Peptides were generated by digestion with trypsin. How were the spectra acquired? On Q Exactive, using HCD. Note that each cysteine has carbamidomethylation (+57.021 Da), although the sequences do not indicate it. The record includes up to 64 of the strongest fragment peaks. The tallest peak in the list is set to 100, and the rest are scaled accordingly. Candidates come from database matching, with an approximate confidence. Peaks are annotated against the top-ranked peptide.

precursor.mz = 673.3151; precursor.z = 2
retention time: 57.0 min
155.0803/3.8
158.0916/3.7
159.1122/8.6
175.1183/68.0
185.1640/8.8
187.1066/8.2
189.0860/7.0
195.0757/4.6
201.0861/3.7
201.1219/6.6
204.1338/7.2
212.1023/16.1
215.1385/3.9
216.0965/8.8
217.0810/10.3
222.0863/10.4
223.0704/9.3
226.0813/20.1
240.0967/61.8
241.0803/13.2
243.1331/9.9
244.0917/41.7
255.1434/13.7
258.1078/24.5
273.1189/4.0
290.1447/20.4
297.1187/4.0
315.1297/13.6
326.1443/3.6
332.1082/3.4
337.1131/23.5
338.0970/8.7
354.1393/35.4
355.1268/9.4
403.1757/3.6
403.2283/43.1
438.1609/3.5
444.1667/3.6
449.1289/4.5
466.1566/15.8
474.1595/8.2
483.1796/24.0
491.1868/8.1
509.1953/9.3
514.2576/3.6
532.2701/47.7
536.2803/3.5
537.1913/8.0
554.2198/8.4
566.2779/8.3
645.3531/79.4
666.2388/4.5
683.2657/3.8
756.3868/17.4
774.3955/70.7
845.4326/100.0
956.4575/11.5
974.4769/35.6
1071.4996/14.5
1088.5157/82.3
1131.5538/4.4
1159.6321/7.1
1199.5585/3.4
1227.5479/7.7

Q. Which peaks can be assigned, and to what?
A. y1-17 (158.09); y1 (175.12); int EA (201.09); int EI-28 (215.14); int NE-28 (216.10); int NE-18 (226.08); b2-18 (240.10); b2-17 (241.08); int EI (243.13); int NE (244.09); b2 (258.11); y2-17 (273.12); y2 (290.14); int NEA-18 (297.12); int NEA (315.13); b3-18 (354.14); b3-17 (355.13); y3 (403.23); b4-18 (483.18); y4-18 (514.26); y4 (532.27); b5-18 (554.22); y5 (645.35); b6-18 (683.27); y6-18 (756.39); y6 (774.40); y7 (845.43); y8-18 (956.46); y8 (974.48); y9-17 (1071.50); y9 (1088.52); y10-17 (1199.56)

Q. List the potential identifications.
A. EQNEAEIELDR (secure)

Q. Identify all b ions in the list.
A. b2.

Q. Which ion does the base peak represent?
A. It is y7 at m/z 845.4326: the last 7 residues (AEIELDR), charge 1+.

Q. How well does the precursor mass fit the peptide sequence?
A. Since the calculated m/z is 673.3151, the error works out to -0.1 ppm.

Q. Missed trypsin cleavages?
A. Zero.